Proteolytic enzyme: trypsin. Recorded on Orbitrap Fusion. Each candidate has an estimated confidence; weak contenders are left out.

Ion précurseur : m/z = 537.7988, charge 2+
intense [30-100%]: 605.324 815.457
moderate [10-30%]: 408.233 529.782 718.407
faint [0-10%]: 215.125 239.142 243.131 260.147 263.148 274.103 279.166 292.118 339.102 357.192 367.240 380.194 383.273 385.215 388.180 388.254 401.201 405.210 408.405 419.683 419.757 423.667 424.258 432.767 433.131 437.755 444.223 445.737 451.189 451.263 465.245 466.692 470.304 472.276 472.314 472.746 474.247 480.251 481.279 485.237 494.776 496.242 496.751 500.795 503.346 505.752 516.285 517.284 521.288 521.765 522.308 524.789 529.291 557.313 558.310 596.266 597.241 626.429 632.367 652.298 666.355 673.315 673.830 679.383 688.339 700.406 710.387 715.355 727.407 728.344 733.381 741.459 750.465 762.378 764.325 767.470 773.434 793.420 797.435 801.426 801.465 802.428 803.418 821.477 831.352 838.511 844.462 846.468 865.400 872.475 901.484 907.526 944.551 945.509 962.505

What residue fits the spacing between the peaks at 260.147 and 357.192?
A gap of 97.045 fits proline (P), residue mass 97.053.

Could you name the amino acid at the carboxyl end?
R, arginine.

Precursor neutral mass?
1073.583 Da, the result of (m/z minus 1.00728) times 2.

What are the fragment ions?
[(243.13, "IE internal"), (260.15, "b2"), (357.19, "b3"), (388.18, "y3-NH3"), (405.21, "y3"), (408.23, "y7++"), (472.28, "y8++"), (529.29, "prec-NH3++"), (557.31, "b5"), (605.32, "y5"), (700.41, "y6-H2O"), (718.41, "y6"), (815.46, "y7")]

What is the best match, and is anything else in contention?
1. MKPLSIETR (0.99)